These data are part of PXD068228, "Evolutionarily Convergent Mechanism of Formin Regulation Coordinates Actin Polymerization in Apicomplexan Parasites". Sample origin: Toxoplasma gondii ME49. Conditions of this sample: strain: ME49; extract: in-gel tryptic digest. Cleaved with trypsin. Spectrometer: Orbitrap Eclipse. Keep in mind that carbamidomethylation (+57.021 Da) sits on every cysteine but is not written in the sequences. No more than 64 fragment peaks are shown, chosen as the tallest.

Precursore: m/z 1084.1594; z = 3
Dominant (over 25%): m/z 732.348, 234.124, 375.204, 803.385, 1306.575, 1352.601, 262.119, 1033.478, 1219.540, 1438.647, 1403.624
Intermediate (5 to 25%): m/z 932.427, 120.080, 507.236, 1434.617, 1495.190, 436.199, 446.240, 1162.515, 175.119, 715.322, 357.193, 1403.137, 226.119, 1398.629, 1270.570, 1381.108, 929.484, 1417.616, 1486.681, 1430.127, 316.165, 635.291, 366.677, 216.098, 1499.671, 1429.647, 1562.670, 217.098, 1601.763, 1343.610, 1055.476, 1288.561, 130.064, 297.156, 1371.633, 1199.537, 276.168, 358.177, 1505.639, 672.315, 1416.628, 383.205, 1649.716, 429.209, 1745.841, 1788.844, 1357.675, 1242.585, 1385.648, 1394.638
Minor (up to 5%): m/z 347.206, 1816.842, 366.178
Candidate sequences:
* NFLATPERPQSGSSESGAQSGETEAPQACTR (prob. 99%)
Modified residues: only the fixed ones; Molecular formula: C131H208N42O53S; Precursor error: -0.9 ppm; Share of listed intensity explained: 85%; Cleavages seen: 20 of 30; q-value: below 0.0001; Protein: Noc2p family protein (TGME49_260320, S8F1C8); Protein positions: 379-409
Peak annotations:
ion	m/z
imm. F	120.08
y1	175.12
int QS	216.10
int PQ	226.12
a2	234.12
b2	262.12
y2	276.17
int APQ	297.16
a3	347.21
b3-H2O	357.19
b3-NH3	358.18
y6++	366.68
b3	375.20
int PER	383.21
b4-NH3	429.21
y3	436.20
b4	446.24
y4	507.24
y5	635.29
y6-NH3	715.32
y6	732.35
y7	803.39
b8	929.48
y8	932.43
y9	1033.48
y10	1162.52
y11	1219.54
y12-H2O	1288.56
y12	1306.58
y26-H2O++	1343.61
y26++	1352.60
y27++	1403.14
y13-H2O	1416.63
y13-NH3	1417.62
y28-H2O++	1429.65
y28-NH3++	1430.13
y13	1434.62
y28++	1438.65
y29-NH3++	1486.68
y29++	1495.19
y15	1562.67
b15	1601.76
y16	1649.72
a18	1788.84
b18	1816.84